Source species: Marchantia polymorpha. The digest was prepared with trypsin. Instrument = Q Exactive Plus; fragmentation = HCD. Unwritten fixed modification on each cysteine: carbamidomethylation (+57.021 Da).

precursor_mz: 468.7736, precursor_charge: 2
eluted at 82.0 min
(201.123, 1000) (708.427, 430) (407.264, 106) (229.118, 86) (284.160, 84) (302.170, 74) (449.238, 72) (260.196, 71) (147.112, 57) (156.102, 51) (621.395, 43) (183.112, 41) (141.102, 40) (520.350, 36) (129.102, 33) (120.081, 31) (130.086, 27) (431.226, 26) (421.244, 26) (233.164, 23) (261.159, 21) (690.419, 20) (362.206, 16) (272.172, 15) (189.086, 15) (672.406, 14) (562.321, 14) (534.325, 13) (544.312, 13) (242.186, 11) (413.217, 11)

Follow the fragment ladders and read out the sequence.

Precursor record: m/z 468.7736 | charge 2+ | neutral mass 935.533 Da.

y ladder as read from the C-terminus, with water plus a proton (19.018) as the base:
y1 147.112: +128.094 = K
y2 260.196: +113.084 = L/I
y3 407.264: +147.068 = F
y4 520.350: +113.086 = L/I
y5 621.395: +101.045 = T
y6 708.427: +87.032 = S
The last y ion falls 228.11 short of MH+, which corresponds to a gap that may be D + L/I, or E + V, or M + P (this step gives no order)

Reading, N- to C-terminus: {228.11}STLFLK (unresolved stretches are given as masses). Each L may be isoleucine.

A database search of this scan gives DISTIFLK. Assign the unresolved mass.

Gap 228.11 -> DI (228.111)
Whole peptide: calculated 935.533 Da, measured 935.533.

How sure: high
Fragment annotation:
- 120.081: immonium F
- 129.102: y1-H2O
- 130.086: y1-NH3
- 147.112: y1
- 189.086: int. ST
- 201.123: a2
- 229.118: b2
- 233.164: int. IF-CO
- 242.186: y2-H2O
- 260.196: y2
- 261.159: int. IF
- 284.160: int. IST-H2O
- 302.170: int. IST
- 362.206: int. TIF
- 407.264: y3
- 449.238: int. STIF
- 520.350: y4
- 621.395: y5
- 690.419: y6-H2O
- 708.427: y6